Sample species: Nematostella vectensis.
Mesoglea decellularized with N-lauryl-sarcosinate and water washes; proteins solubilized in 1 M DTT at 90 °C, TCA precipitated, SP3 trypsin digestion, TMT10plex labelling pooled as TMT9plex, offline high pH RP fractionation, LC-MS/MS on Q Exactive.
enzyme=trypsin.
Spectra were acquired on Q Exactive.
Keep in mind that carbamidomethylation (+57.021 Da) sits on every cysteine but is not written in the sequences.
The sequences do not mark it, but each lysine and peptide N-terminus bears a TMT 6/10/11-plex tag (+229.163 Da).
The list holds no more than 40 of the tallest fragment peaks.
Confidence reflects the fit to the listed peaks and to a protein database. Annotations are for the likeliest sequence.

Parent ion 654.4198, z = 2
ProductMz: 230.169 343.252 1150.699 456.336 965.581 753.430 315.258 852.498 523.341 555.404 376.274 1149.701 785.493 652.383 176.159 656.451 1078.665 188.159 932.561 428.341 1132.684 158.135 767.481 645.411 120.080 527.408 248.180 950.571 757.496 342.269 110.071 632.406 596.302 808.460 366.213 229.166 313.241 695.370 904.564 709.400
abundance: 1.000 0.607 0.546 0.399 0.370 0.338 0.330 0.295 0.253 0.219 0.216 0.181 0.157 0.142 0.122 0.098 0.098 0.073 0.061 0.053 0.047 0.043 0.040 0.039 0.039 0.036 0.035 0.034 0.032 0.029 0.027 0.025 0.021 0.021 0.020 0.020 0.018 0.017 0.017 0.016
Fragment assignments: y1 = 376.274, y2 = 523.341, y3 = 652.383, y4 = 753.430, y5 = 852.498, y6 = 965.581, b1 = 343.252, b2 = 456.336, b3 = 555.404, b4 = 656.451, b5 = 785.493, b6 = 932.561, b5-H2O = 767.481, a1 = 315.258, a2 = 428.341, a3 = 527.408, a5 = 757.496, a6 = 904.564, parent-H2O++ = 645.411, imm(F) = 120.080, cleaved tag = 230.169
Suggested sequence: IIVTEFK
How sure: high
Modifications: only the fixed ones
Formula: C57[13C]8H108N10[15N]2O15
Calculated monoisotopic mass: 1306.8266 Da
Explained intensity: 77%
Protein: Staphylococcal nuclease domain-containing protein 1 (NEMVEDRAFT_v1g183195, A7RXU0)
Residues: 675-681
Residues the ladder does not order: none